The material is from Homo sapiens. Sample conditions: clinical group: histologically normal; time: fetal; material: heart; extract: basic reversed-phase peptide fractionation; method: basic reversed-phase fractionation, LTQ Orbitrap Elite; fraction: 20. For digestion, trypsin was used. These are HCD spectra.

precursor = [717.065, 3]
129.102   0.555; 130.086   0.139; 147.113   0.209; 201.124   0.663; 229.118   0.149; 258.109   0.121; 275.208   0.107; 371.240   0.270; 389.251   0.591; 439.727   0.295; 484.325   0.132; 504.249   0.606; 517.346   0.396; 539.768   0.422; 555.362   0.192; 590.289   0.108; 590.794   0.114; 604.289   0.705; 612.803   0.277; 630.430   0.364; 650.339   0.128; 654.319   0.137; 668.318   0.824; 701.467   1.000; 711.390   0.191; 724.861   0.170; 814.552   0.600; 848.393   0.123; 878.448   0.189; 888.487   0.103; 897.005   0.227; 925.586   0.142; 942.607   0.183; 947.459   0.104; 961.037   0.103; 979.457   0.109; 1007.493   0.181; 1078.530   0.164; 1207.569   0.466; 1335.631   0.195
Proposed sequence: DLQHRLDEAEQIALKGGKK, toss-up, 50%; or DLQHRLDEAEQLALKGGKK, toss-up, 50%
I/L variants: identical fragment masses.
Neutral mass: 2148.173 Da
Peak identities, taking the likeliest candidate: y1-H2O at 129.102, y1-NH3 at 130.086, y1 at 147.113, a2 at 201.124, b2 at 229.118, int(EQ) at 258.109, y2 at 275.208, y4-H2O at 371.240, y4 at 389.251, b7²⁺ at 439.727, b8²⁺ at 504.249, y5 at 517.346, b9²⁺ at 539.768, b10²⁺ at 604.289, y6 at 630.430, b5 at 650.339, b11²⁺ at 668.318, y7 at 701.467, precursor-NH3³⁺ at 711.390, b12²⁺ at 724.861, y8 at 814.552, b7 at 878.448, y16-NH3²⁺ at 888.487, y16²⁺ at 897.005, y9-NH3 at 925.586, y9 at 942.607, y17²⁺ at 961.037, b8 at 1007.493, b9 at 1078.530, b10 at 1207.569, b11 at 1335.631